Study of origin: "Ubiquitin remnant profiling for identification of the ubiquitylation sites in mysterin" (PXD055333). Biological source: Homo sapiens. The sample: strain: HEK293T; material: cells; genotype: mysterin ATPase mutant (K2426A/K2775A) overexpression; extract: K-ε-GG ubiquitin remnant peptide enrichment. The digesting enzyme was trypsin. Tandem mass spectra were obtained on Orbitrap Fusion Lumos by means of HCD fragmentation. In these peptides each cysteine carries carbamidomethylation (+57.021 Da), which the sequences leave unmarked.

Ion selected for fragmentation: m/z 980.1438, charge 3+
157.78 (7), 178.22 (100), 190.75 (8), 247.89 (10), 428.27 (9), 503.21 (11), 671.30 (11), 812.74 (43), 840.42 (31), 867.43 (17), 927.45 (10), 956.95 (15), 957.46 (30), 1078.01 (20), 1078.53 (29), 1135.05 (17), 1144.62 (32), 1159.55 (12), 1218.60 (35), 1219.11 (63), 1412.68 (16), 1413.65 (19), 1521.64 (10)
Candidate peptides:
- (pyro)-QDLYPALK(gg)GVNTVFHCASPPPSSNNK (60%)
Neutral mass: 2937.410 Da
Fragment annotation: 503.21: b4, 671.30: b6, 840.42: y8, 927.45: y9, 956.95: y18^2+, 1078.01: y19^2+, 1218.60: y22^2+, 1219.11: y22^2+ M+1